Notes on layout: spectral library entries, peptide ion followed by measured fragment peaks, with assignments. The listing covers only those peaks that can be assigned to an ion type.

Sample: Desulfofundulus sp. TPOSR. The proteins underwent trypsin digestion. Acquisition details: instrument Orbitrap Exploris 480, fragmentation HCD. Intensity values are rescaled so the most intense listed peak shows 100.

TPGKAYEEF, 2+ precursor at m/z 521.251
102.056 40 imm(E)
120.081 100 imm(F)
136.077 33 imm(Y)
166.087 96 y1+
171.114 34 a2+
186.125 9 internal GK
199.110 15 b2+
235.109 7 internal AY
277.120 41 y2-H2O+
283.179 15 internal PGK
309.669 7 b6++
374.189 19 b7++
461.721 18 y8-H2O++
470.726 47 y8++
517.277 10 internal PGKAY
600.322 8 b6-H2O+
618.327 10 b6+
646.326 16 internal PGKAYE
729.365 10 b7-H2O+
747.375 30 b7+
825.387 7 y7-H2O+
843.387 27 y7+
848.416 10 a8+
876.412 21 b8+
940.451 18 y8+
Conf.: 0.98

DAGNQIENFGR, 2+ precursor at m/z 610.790
101.072 7 imm(Q)
102.056 3 imm(E)
120.081 7 imm(F)
159.077 32 a2+
172.073 5 internal GN
175.120 9 y1+
187.072 26 b2+
226.084 7 b3-H2O+
232.142 18 y2+
243.111 9 internal NQ
244.095 10 b3+
300.132 10 internal GNQ
341.111 4 b4-NH3+
358.137 15 b4+
368.196 5 y6++
379.211 13 y3+
423.221 7 y7-H2O++
432.225 3 y7++
469.171 12 b5-NH3+
476.227 5 y4-NH3+
486.196 15 b5+
493.256 37 y4+
509.245 4 y9-NH3++
582.252 6 b6-NH3+
599.284 3 b6+
602.275 4 p-NH3++
604.282 14 y5-H2O+
605.278 11 y5-NH3+
622.298 100 y5+
717.368 3 y6-H2O+
735.383 82 y6+
845.433 6 y7-H2O+
846.412 13 y7-NH3+
863.438 32 y7+
960.470 3 y8-NH3+
977.487 11 y8+
1017.476 8 y9-NH3+
1034.512 21 y9+
Conf.: 0.99

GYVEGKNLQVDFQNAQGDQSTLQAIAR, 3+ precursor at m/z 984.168
101.072 11 imm(Q)
120.081 19 imm(F)
136.077 6 imm(Y)
175.121 14 y1+
193.099 15 a2+
200.105 5 internal AQ
221.093 21 b2+
229.121 12 internal VE
243.111 7 internal QN
246.157 38 y2+
276.136 7 internal FQ
301.119 5 internal QGD
314.148 7 internal QNA
320.163 15 b3+
359.241 16 y3+
391.162 8 internal DFQ
430.280 32 y4+
449.206 9 b4+
505.208 6 internal DFQN
558.340 29 y5+
602.303 5 b11++
635.332 15 y12-H2O++
644.342 5 y12++
671.422 15 y6+
730.348 5 b7-H2O+
739.879 6 b13++
748.361 8 b7+
772.473 21 y7+
823.901 7 b15-NH3++
832.415 14 b15++
832.919 18 b15++ isotope
859.506 35 y8+
861.455 20 b8+
970.527 8 y9-NH3+
972.488 5 b9-NH3+
987.572 26 y9+
989.508 23 b9+
1088.581 31 b10+
1102.583 24 y10+
1142.582 6 y11-NH3+
1159.611 100 y11+
1186.560 5 b11-NH3+
1203.604 25 b11+
1269.651 8 y12-H2O+
1270.637 11 y12-NH3+
1287.675 42 y12+
1350.678 9 b12+
1358.709 22 y13+
1455.723 7 y14-NH3+
1472.748 20 y14+
1600.823 6 y15+
Conf.: 0.99